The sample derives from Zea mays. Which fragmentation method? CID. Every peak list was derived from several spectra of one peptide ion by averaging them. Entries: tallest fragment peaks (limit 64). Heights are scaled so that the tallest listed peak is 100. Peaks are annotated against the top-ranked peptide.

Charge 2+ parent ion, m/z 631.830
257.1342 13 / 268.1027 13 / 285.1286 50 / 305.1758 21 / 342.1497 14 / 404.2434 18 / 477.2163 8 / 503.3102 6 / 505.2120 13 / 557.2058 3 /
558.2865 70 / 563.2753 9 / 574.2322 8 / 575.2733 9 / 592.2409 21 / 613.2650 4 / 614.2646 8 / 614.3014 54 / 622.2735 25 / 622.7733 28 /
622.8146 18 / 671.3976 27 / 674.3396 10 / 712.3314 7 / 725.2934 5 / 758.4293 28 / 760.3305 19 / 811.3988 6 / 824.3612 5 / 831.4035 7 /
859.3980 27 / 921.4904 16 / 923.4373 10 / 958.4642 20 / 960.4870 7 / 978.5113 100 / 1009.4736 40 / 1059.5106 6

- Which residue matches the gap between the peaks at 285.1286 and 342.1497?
  The match is glycine (G): gap 57.0211, residue mass 57.0215.

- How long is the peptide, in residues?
  Length: 12 residues.

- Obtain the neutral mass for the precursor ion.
  1261.645 Da, calculated as (m/z − 1.00728) × 2.

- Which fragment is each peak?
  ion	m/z
y3	305.18
y4	404.24
y5	503.31
y7	671.40
y8	758.43
y9	921.49
y10	978.51
y11(2+)	558.29
b2	285.13
b3	342.15
b4	505.21
b5	592.24
b7	760.33
b8	859.40
b9	958.46
b10	1059.51
b5-H2O	574.23
a2	257.13
a4	477.22
a8	831.40
prec-H2O(2+)	622.81

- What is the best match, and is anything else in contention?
    FHGYSPAVVTGK, 0.99

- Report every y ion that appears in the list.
  y3, y4, y5, y7, y8, y9, y10 and y11.